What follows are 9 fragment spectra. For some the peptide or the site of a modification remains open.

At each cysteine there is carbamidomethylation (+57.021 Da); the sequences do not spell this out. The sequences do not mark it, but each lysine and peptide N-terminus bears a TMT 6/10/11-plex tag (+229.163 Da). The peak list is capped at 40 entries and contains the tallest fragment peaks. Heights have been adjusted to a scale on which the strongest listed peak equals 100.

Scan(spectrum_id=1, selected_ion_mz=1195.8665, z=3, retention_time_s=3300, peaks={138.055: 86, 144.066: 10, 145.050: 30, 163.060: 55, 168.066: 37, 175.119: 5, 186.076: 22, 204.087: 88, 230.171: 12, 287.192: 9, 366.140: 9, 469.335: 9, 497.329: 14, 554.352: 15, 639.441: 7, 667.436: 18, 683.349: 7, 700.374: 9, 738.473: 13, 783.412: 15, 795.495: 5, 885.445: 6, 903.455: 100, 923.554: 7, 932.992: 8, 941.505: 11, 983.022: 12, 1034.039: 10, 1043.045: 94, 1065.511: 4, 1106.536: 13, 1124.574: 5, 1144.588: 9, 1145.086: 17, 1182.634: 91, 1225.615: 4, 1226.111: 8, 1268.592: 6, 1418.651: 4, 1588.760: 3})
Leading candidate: GPIGLAGQSGDPGLN(HexNAc2Hex8)GSR isolated at M+1 0.90
Chemical formula: C140[13C]4H239N26[15N]O77
Residues whose order the peaks leave open: P2-I3, S9-D11, P12-S17
Interpreted peaks: 175.119: y(1), 700.374: y(7), 287.192: b(1), 497.329: b(3), 554.352: b(4), 667.436: b(5), 738.473: b(6), 795.495: b(7), 923.554: b(8), 1182.634: b(11), 683.349: y(7)-NH3, 469.335: a(3), 639.441: a(5), 138.055: oxonium HexNAc fragment, 144.066: oxonium HexNAc fragment, 168.066: oxonium HexNAc-2H2O, 186.076: oxonium HexNAc-H2O, 204.087: oxonium HexNAc, 366.140: oxonium HexHexNAc, 941.505: Y0(2+), 1043.045: Y1(2+), 1144.588: Y2(2+), 1225.615: Y3(2+), 230.171: intact tag, 1145.086: Y2(2+)+i, 1226.111: Y3(2+)+i

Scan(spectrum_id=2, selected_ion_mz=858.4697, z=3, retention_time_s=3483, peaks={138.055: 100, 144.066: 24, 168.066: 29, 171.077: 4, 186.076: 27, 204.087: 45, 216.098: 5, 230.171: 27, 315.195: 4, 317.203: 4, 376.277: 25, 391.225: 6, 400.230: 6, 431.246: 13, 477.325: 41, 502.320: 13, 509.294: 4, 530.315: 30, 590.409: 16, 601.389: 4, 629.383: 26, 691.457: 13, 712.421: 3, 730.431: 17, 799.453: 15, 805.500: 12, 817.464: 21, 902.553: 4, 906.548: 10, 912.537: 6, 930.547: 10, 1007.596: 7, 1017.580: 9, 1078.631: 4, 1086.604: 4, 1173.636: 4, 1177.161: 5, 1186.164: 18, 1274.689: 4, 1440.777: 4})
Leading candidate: unassigned

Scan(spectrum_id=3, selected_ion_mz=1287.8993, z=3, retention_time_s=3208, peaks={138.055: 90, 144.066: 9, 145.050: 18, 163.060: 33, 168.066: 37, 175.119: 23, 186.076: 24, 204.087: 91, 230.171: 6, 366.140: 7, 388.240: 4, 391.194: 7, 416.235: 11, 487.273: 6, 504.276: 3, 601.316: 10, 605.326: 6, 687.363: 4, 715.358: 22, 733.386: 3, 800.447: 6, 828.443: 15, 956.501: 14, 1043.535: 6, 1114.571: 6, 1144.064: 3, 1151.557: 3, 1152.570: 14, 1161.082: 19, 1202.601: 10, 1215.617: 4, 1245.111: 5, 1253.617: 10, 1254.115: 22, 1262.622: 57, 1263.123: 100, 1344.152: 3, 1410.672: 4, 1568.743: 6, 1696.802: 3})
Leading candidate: GEANNLQSATSATN(HexNAc2Hex7)QTLTDR 0.90
Chemical formula: C148[13C]4H254N31[15N]O83
Taxon: Drosophila melanogaster
Residues whose order the peaks leave open: G1-E2, S11-N14, T18-D19
Interpreted peaks: 175.119: y(1), 391.194: y(3), 504.276: y(4), 605.326: y(5), 733.386: y(6), 416.235: b(2), 487.273: b(3), 601.316: b(4), 715.358: b(5), 828.443: b(6), 956.501: b(7), 1043.535: b(8), 1114.571: b(9), 1215.617: b(10), 388.240: a(2), 687.363: a(5), 800.447: a(6), 138.055: oxonium HexNAc fragment, 144.066: oxonium HexNAc fragment, 168.066: oxonium HexNAc-2H2O, 186.076: oxonium HexNAc-H2O, 204.087: oxonium HexNAc, 366.140: oxonium HexHexNAc, 1161.082: Y0(2+), 1262.622: Y1(2+), 230.171: intact tag, 1263.123: Y1(2+)+i

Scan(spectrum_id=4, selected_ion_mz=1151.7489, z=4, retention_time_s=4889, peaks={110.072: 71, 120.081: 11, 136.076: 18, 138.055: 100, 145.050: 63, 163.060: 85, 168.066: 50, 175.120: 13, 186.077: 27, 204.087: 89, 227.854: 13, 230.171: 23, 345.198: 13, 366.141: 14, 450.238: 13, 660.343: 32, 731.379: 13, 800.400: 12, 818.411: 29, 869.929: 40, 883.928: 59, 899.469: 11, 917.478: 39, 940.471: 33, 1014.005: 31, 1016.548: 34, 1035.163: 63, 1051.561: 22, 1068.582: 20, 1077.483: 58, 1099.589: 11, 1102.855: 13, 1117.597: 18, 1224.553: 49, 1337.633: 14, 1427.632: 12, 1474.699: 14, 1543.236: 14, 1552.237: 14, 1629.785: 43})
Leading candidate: DSLDASVVTYSFDHIFPGSEN(HexNAc2Hex8)NTR isolated at M+1 0.90
Chemical formula: C188[13C]4H297N34[15N]O94
Taxon: Drosophila melanogaster
Residues whose order the peaks leave open: S2-D4, Y10-D13, P17-T23
Interpreted peaks: 175.120: y(1), 345.198: b(1), 660.343: b(4), 731.379: b(5), 818.411: b(6), 917.478: b(7), 1016.548: b(8), 1117.597: b(9), 1629.785: b(13), 883.928: b(14)(2+), 940.471: b(15)(2+), 1014.005: b(16)(2+), 800.400: b(6)-H2O, 899.469: b(7)-H2O, 1099.589: b(9)-H2O, 138.055: oxonium HexNAc fragment, 168.066: oxonium HexNAc-2H2O, 186.077: oxonium HexNAc-H2O, 204.087: oxonium HexNAc, 366.141: oxonium HexHexNAc, 1035.163: Y1(3+), 1102.855: Y2(3+), 1552.237: Y1(2+), 110.072: immonium H, 120.081: immonium F, 136.076: immonium Y, 230.171: intact tag

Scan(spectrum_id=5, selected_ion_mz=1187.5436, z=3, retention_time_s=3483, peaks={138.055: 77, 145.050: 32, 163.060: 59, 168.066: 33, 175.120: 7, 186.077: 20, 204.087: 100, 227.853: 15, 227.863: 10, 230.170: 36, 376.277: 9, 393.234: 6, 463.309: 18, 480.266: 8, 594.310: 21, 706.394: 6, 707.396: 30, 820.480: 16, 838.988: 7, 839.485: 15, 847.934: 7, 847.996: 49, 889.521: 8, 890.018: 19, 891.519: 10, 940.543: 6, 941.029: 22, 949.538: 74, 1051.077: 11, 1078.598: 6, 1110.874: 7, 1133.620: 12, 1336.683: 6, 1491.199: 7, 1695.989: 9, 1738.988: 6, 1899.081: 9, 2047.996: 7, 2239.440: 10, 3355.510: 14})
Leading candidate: YSNLIAQN(HexNAc2Hex9)VSK isolated at M+1 0.90
Chemical formula: C140[13C]8H245N19[15N]2O77
Taxon: Drosophila melanogaster
Residues whose order the peaks leave open: Q7-N8
Interpreted peaks: 376.277: y(1), 463.309: y(2), 393.234: b(1), 480.266: b(2), 594.310: b(3), 707.396: b(4), 820.480: b(5), 891.519: b(6), 1133.620: b(8), 138.055: oxonium HexNAc fragment, 168.066: oxonium HexNAc-2H2O, 186.077: oxonium HexNAc-H2O, 204.087: oxonium HexNAc, 847.996: Y0(2+), 949.538: Y1(2+), 1051.077: Y2(2+), 230.170: intact tag

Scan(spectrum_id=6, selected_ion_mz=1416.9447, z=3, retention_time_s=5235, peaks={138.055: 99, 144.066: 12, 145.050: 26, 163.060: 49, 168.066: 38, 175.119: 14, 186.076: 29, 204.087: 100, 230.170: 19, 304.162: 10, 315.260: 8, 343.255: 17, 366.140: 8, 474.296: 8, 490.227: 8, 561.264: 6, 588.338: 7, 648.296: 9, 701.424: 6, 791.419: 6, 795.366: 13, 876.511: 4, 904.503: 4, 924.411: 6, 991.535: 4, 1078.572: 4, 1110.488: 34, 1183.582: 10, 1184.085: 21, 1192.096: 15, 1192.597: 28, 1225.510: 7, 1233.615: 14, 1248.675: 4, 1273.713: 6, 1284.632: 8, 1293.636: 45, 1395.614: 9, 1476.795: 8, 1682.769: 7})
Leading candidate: LMN(HexNAc2Hex9)ISSLGLDWEFSAGEER isolated at M+1 0.90
Chemical formula: C172[13C]4H280N27[15N]O89S
Taxon: Drosophila melanogaster
Residues whose order the peaks leave open: S5-L7, G8-L9, G16-E17
Interpreted peaks: 175.119: y(1), 304.162: y(2), 490.227: y(4), 561.264: y(5), 648.296: y(6), 795.366: y(7), 924.411: y(8), 1110.488: y(9), 1225.510: y(10), 1395.614: y(12), 1682.769: y(15), 343.255: b(1), 474.296: b(2), 588.338: b(3), 701.424: b(4), 1273.713: b(10), 315.260: a(1), 138.055: oxonium HexNAc fragment, 144.066: oxonium HexNAc fragment, 168.066: oxonium HexNAc-2H2O, 186.076: oxonium HexNAc-H2O, 204.087: oxonium HexNAc, 366.140: oxonium HexHexNAc, 1192.096: Y0(2+), 1293.636: Y1(2+), 230.170: intact tag, 1192.597: Y0(2+)+i

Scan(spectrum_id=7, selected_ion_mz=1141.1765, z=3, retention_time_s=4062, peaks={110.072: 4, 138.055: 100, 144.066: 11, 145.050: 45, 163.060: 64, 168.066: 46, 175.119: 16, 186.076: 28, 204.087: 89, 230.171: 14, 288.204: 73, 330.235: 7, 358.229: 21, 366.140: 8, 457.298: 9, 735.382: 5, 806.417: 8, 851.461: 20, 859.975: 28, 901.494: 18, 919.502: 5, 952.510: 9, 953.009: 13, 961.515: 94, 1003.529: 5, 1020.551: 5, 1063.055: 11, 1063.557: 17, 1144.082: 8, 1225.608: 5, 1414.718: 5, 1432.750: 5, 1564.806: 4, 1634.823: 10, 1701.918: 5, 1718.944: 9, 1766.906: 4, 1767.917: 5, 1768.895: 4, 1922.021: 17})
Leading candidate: QVN(HexNAc2Hex8)QTLANAFDIR 0.90
Chemical formula: C136[13C]4H230N23[15N]O73
Residues whose order the peaks leave open: N3-Q4, N8-D11
Interpreted peaks: 175.119: y(1), 288.204: y(2), 735.382: y(6), 806.417: y(7), 919.502: y(8), 1020.551: y(9), 358.229: b(1), 457.298: b(2), 901.494: y(8)-H2O, 1003.529: y(9)-NH3, 1414.718: b(11)-NH3, 330.235: a(1), 138.055: oxonium HexNAc fragment, 144.066: oxonium HexNAc fragment, 168.066: oxonium HexNAc-2H2O, 186.076: oxonium HexNAc-H2O, 204.087: oxonium HexNAc, 366.140: oxonium HexHexNAc, 859.975: Y0(2+), 961.515: Y1(2+), 1063.055: Y2(2+), 1144.082: Y3(2+), 1718.944: Y0, 1922.021: Y1, 230.171: intact tag, 1063.557: Y2(2+)+i

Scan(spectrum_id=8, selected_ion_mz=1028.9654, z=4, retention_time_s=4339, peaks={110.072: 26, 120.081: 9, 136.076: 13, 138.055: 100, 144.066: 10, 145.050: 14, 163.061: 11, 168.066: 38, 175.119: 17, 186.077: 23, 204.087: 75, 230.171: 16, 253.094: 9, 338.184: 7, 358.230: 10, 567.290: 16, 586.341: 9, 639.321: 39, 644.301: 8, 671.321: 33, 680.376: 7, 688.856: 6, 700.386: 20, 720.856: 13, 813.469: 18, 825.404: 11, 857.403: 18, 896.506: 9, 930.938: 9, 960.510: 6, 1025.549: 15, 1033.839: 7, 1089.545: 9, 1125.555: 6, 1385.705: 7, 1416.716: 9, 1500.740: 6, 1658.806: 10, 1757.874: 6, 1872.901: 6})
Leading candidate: no confident match

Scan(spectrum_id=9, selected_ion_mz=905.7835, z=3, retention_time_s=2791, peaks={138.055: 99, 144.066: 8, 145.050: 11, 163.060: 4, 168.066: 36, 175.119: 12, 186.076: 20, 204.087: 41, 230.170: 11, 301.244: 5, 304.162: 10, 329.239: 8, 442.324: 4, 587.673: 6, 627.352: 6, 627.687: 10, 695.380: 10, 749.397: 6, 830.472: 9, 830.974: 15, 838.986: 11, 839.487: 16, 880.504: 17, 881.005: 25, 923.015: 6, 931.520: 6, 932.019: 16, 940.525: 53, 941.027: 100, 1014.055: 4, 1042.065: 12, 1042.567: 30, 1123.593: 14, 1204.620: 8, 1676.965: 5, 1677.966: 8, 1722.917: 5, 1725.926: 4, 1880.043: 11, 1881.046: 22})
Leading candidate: VIN(HexNAc2Hex3Fuc1)ETKTEER 0.90
Chemical formula: C106[13C]8H193N19[15N]2O53
Taxon: Drosophila melanogaster
Residues whose order the peaks leave open: N3-E8
Interpreted peaks: 175.119: y(1), 304.162: y(2), 329.239: b(1), 442.324: b(2), 301.244: a(1), 138.055: oxonium HexNAc fragment, 144.066: oxonium HexNAc fragment, 168.066: oxonium HexNAc-2H2O, 186.076: oxonium HexNAc-H2O, 204.087: oxonium HexNAc, 627.352: Y1(3+), 838.986: Y0(2+), 940.525: Y1(2+), 1042.065: Y2(2+), 1676.965: Y0, 1880.043: Y1, 230.170: intact tag, 627.687: Y1(3+)+i, 839.487: Y0(2+)+i, 941.027: Y1(2+)+i, 1677.966: Y0+i, 1881.046: Y1+i

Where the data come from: This sample is of Drosophila melanogaster origin. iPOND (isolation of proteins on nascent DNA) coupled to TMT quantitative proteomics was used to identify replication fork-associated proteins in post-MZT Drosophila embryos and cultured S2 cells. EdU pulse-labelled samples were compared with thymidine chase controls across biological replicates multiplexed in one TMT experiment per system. EdU pulse (about 10 min) or thymidine chase (30 min), formaldehyde fixation, click biotinylation, streptavidin capture; trypsin digestion, TMT10plex labelling, MudPIT LC-MS/MS on Exploris 480 (embryos) or Q Exactive HF (S2 cells), Proteome Discoverer search results. Sample conditions: extract: iPOND streptavidin pull-down of EdU-labelled nascent chromatin; multiplexed conditions: EdU pulse and thymidine chase replicates. The peptides come from proteins digested with trypsin. Fragmentation method: HCD.